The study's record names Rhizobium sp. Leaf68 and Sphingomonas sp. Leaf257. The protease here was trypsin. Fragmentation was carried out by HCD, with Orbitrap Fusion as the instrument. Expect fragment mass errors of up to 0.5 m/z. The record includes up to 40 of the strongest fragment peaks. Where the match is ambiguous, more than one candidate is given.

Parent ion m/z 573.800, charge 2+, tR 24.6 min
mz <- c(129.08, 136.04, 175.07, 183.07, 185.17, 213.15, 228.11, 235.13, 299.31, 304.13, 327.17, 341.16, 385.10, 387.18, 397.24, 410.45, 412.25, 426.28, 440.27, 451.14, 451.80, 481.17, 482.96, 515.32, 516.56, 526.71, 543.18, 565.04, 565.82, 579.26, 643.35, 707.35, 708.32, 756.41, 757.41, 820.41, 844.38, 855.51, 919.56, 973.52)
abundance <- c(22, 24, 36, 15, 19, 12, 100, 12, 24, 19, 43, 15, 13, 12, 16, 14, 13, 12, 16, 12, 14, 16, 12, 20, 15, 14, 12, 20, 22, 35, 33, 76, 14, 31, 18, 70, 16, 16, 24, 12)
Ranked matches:
1) AGVVIQQM[Oxidation]ER [confident]
Modified residues: oxidation on M8
Chemical formula: C47H83N15O16S
Calculated mass: 1145.5863 Da
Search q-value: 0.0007
Source protein: peptidoglycan glycosyltransferase (N4G62_10090, A0ABU5LR00)
Position in protein: 243-252
Neutral mass: 1145.585 Da
Peak annotations: 228.11 b3, 707.35 y5, 820.41 y6, 327.17 b4, 175.07 y1, 579.26 y4, 919.56 y7, 129.08 b2, 565.04 precursor-H2O++, 304.13 y2, 440.27 b5, 708.32 y5 isotope, 412.25 a5, 451.14 y3